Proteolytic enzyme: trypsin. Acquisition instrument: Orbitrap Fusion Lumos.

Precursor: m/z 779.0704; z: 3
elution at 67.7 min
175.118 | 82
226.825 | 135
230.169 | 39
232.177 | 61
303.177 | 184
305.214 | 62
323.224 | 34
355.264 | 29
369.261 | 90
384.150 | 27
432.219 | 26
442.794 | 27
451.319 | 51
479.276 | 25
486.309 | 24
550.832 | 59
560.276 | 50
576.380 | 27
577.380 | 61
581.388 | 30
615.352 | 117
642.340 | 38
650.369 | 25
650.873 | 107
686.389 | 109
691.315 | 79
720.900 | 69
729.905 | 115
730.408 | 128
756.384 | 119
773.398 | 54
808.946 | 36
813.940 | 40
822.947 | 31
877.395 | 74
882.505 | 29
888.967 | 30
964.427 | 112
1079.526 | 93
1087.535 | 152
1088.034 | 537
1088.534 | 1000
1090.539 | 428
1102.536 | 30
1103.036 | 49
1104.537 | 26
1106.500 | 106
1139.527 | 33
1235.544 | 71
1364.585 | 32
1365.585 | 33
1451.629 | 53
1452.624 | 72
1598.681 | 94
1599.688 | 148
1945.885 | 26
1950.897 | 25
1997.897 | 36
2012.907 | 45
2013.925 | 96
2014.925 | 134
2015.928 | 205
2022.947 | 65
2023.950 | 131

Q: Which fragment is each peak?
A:
- 175.12: y1
- 303.18: y2
- 305.21: cleaved tag
- 369.26: b1(2+)
- 432.22: y3
- 442.79: b2(2+)
- 486.31: b3(2+)
- 550.83: b4(2+)
- 560.28: y4
- 615.35: b5(2+)
- 650.87: b6(2+)
- 686.39: b7(2+)
- 691.32: y5
- 720.90: b8-H2O(2+)
- 729.91: b8(2+)
- 730.41: b8(2+)+i
- 773.40: parent-NH3(3+)
- 813.94: b9-H2O(2+)
- 822.95: b9(2+)
- 877.40: y6
- 964.43: y7
- 1106.50: y9
- 1235.54: y10
- 1364.59: y11
- 1365.59: y11+i
- 1451.63: y12
- 1452.62: y12+i
- 1598.68: y13
- 1599.69: y13+i

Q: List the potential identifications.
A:
1. (tmtpro)-K(tmtpro)FSEEAASWMQEQR (0.99)

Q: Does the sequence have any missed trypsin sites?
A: 1 found, after K1.